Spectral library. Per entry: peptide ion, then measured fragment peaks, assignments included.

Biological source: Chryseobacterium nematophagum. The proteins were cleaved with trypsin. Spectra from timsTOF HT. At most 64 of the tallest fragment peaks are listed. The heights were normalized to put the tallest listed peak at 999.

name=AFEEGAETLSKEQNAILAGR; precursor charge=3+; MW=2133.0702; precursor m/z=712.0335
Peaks
- 322.188(130)
- 387.152(56) "int. EEGA"
- 406.161(57) "int. FEE"
- 416.262(184) "y4"
- 477.194(61) "b4"
- 480.242(59)
- 529.345(253) "y5"
- 534.220(52) "b5"
- 564.278(48)
- 593.837(70) "y11++"
- 599.236(49)
- 600.386(251) "y6"
- 605.262(62) "b6"
- 610.287(48)
- 650.373(123) "y12++"
- 714.428(167) "y7"
- 724.364(46)
- 756.912(145) "y14-NH3++"
- 829.934(68)
- 842.483(110) "y8"
- 842.499(70)
- 868.439(48)
- 872.450(55)
- 884.447(47)
- 885.461(89) "y17-NH3++"
- 913.977(57)
- 949.478(146) "y18-H2O++"
- 971.519(164)
- 971.533(148) "y9"
- 1030.398(49)
- 1032.522(65)
- 1099.626(279) "y10"
- 1186.656(307) "y11"
- 1357.675(46)
- 1362.684(48)
- 1369.626(48)
- 1400.789(452) "y13"
- 1422.663(213)
- 1422.722(274)
- 1424.693(163)
- 1428.771(64)
- 1511.816(204) "y14-H2O"
- 1513.803(51)
- 1529.835(388) "y14"
- 1600.870(221) "y15"
- 1614.851(60)
- 1639.885(112) "y16-H2O"
- 1657.890(999) "y16"
- 1689.867(51)
- 1767.930(148)
- 1786.937(710) "y17"
- 1826.944(75)
- 1827.937(101)
- 1871.923(47)
- 1879.957(66)
- 1897.955(331) "y18-H2O"
- 1915.972(908) "y18"
- 1955.037(57)
- 2036.016(50)
- 2045.041(86) "y19-H2O"
- 2063.034(59) "y19"
- 2081.071(46)
- 2110.029(74)
- 2118.045(51)
P(correct): 99%

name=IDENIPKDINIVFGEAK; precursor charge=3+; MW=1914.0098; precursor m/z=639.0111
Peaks
- 358.160(42) "b3"
- 404.221(41) "y4"
- 472.204(69) "b4"
- 473.207(104)
- 540.267(104)
- 551.281(384) "y5"
- 552.278(45)
- 557.286(59)
- 568.264(43) "b5-NH3"
- 568.301(121)
- 568.317(50)
- 570.278(38)
- 576.794(48) "b10++"
- 585.283(159) "b5"
- 585.295(84)
- 592.815(50)
- 617.855(65)
- 619.298(51)
- 621.664(38)
- 622.931(40)
- 624.062(39)
- 625.011(49)
- 625.325(73)
- 630.647(39)
- 633.019(82) "p-H2O+++"
- 633.844(39)
- 650.352(486) "y6"
- 651.344(58)
- 657.861(88)
- 663.371(38)
- 664.363(45)
- 673.874(45) "b12-H2O++"
- 681.395(93) "int. PKDINI"
- 683.379(54)
- 684.624(42)
- 690.019(38)
- 763.432(226) "y7"
- 779.451(48)
- 794.429(51)
- 819.066(40)
- 834.427(129)
- 834.904(77)
- 834.947(55) "y15-H2O++"
- 877.481(187) "y8"
- 883.955(51)
- 901.470(241) "y16++"
- 907.956(82)
- 924.465(76)
- 925.455(66) "b8"
- 990.541(42)
- 1152.590(218) "b10"
- 1152.616(52)
- 1237.675(73) "a11"
- 1265.688(44) "b11"
- 1266.683(69)
- 1330.740(999) "y12"
- 1443.825(232) "y13"
- 1557.859(290) "y14"
- 1558.901(116)
- 1669.895(105) "y15-NH3"
- 1686.907(624) "y15"
- 1784.916(116) "y16-NH3"
- 1802.941(423)
- 1913.991(112)
P(correct): 99%